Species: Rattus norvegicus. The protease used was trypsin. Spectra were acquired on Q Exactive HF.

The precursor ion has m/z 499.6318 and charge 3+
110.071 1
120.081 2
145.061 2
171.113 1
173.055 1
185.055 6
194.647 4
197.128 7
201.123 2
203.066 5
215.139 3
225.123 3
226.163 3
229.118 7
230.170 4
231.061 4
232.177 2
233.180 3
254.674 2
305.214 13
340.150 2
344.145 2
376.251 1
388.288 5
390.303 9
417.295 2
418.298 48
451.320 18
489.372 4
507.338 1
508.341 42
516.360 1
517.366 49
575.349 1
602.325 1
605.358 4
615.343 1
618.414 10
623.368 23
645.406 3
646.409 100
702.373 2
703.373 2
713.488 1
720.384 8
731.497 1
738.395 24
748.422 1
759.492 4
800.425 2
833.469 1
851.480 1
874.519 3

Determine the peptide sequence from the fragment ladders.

The precursor at m/z 499.6318 with charge 3+ has a neutral mass of 1495.874 Da.

y series, C-terminal residue first, counted from water plus a proton (19.018):
y1 451.320: +432.302 = K(+304.21)
y2 508.341: +57.021 = G
y3 623.368: +115.027 = tentatively D
y4 738.395: +115.027 = D
y5 851.480: +113.085 = L/I
Subtract the last y ion from the whole peptide (MH+): 645.40 = unidentified residues

b series, N-terminal end first, starting from the mass of a proton (1.007):
b1 418.298: +417.291 = L/I with the terminal +304.21
b2 517.366: +99.068 = V
b3 646.409: +129.043 = E
b4 759.492: +113.083 = L/I
b5 874.519: +115.027 = D
Step from the final b ion to the whole peptide (MH+ - H2O): 604.35 = unidentified residues

So far the sequence reads [TMTpro]-LVELD[gap 115.027]GK[TMTpro], with masses in place of the unread parts. Mass does not tell L from I, so L stands for either.

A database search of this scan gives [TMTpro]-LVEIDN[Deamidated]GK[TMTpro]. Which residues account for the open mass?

Gap 115.027 -> N[Deamidated] (115.027)
Whole peptide: calculated 1495.874 Da, measured 1495.874.

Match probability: 99%
What each peak is:
451.320 → y1+
226.163 → y1++
508.341 → y2+
254.674 → y2++
623.368 → y3+
738.395 → y4+
851.480 → y5+
418.298 → b1+
517.366 → b2+
646.409 → b3+
759.492 → b4+
874.519 → b5+
605.358 → y3-H2O+
720.384 → y4-H2O+
833.469 → y5-H2O+
390.303 → a1+
489.372 → a2+
618.414 → a3+
731.497 → a4+
145.061 → internal N[Deamidated]G-CO
173.055 → internal N[Deamidated]G
201.123 → internal VE-CO
203.066 → internal DN[Deamidated]-CO
229.118 → internal VE
231.061 → internal DN[Deamidated]
344.145 → internal IDN[Deamidated]
305.214 → tag ion